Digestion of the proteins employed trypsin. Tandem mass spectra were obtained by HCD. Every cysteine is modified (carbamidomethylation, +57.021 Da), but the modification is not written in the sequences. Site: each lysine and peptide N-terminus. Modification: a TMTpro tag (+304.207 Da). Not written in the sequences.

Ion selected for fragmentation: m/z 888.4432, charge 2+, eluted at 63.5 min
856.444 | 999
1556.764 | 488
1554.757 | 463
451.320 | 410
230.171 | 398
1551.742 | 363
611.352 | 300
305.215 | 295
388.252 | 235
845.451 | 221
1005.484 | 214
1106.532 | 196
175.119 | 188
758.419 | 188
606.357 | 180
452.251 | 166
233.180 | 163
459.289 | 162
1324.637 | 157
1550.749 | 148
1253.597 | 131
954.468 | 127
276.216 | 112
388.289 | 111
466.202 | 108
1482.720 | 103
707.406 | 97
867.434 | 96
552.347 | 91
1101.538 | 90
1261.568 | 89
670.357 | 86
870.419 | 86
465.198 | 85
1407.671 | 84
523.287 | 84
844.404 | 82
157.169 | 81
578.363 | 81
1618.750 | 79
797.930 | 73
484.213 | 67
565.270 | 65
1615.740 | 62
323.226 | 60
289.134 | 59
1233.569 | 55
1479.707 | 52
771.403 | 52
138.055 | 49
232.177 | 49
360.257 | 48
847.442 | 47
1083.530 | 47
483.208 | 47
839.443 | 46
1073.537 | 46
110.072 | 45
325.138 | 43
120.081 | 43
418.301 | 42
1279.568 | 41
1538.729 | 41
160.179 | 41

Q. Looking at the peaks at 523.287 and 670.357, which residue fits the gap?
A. The step is 147.070; phenylalanine (F) has residue mass 147.068 and matches it.

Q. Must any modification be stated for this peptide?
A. Yes, it bears oxidation on M1.

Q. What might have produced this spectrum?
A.
  M[Oxidation]AFTCSFCK (prob. 0.99)

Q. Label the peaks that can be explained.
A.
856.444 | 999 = precursor-64^2+
1556.764 | 488 = n/a
1554.757 | 463 = n/a
451.320 | 410 = y1
230.171 | 398 = n/a
1551.742 | 363 = n/a
611.352 | 300 = y2
305.215 | 295 = tag ion
388.252 | 235 = n/a
845.451 | 221 = y4
1005.484 | 214 = y5
1106.532 | 196 = y6
175.119 | 188 = n/a
758.419 | 188 = y3
606.357 | 180 = b3-64
452.251 | 166 = b1
233.180 | 163 = n/a
459.289 | 162 = b2-64
1324.637 | 157 = y8
1550.749 | 148 = n/a
1253.597 | 131 = y7
954.468 | 127 = b6-64
276.216 | 112 = n/a
388.289 | 111 = n/a
466.202 | 108 = n/a
1482.720 | 103 = n/a
707.406 | 97 = b4-64
867.434 | 96 = b5-64
552.347 | 91 = n/a
1101.538 | 90 = b7-64
1261.568 | 89 = b8-64
670.357 | 86 = b3
870.419 | 86 = n/a
465.198 | 85 = n/a
1407.671 | 84 = n/a
523.287 | 84 = b2
844.404 | 82 = n/a
157.169 | 81 = n/a
578.363 | 81 = n/a
1618.750 | 79 = n/a
797.930 | 73 = n/a
484.213 | 67 = n/a
565.270 | 65 = n/a
1615.740 | 62 = n/a
323.226 | 60 = n/a
289.134 | 59 = n/a
1233.569 | 55 = n/a
1479.707 | 52 = n/a
771.403 | 52 = b4
138.055 | 49 = n/a
232.177 | 49 = n/a
360.257 | 48 = n/a
847.442 | 47 = n/a
1083.530 | 47 = n/a
483.208 | 47 = n/a
839.443 | 46 = n/a
1073.537 | 46 = n/a
110.072 | 45 = n/a
325.138 | 43 = n/a
120.081 | 43 = F immonium
418.301 | 42 = n/a
1279.568 | 41 = n/a
1538.729 | 41 = n/a
160.179 | 41 = n/a

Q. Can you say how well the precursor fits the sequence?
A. theoretical_mz=888.4424; error=+0.9 ppm.

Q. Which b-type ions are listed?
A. b1, b2, b3 and b4.

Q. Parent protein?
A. DBIRD complex subunit ZNF326 (ZNF326, Q5BKZ1, Homo sapiens), residues 310 to 318.